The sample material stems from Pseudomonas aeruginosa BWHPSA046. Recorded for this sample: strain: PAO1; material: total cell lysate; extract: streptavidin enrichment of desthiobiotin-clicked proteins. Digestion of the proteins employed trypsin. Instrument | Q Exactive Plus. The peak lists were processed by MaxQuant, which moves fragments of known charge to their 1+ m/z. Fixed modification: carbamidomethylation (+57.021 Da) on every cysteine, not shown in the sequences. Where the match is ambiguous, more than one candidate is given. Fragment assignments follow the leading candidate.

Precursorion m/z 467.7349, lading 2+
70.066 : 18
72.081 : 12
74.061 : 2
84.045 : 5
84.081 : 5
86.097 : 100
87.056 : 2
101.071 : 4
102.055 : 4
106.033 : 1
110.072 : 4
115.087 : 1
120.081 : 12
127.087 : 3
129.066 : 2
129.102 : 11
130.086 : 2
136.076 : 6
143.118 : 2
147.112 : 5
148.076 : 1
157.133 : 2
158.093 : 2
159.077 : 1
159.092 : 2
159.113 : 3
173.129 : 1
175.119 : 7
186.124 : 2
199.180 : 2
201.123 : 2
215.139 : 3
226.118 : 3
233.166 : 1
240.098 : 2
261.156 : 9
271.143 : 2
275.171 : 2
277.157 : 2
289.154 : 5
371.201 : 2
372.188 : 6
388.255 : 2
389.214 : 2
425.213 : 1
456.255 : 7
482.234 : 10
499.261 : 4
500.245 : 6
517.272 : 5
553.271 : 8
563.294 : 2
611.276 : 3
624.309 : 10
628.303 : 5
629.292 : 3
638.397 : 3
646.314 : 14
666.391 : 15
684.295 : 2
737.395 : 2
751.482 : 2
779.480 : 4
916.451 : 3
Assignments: none
Likeliest peptide: not identified
Neutral mass: 933.455 Da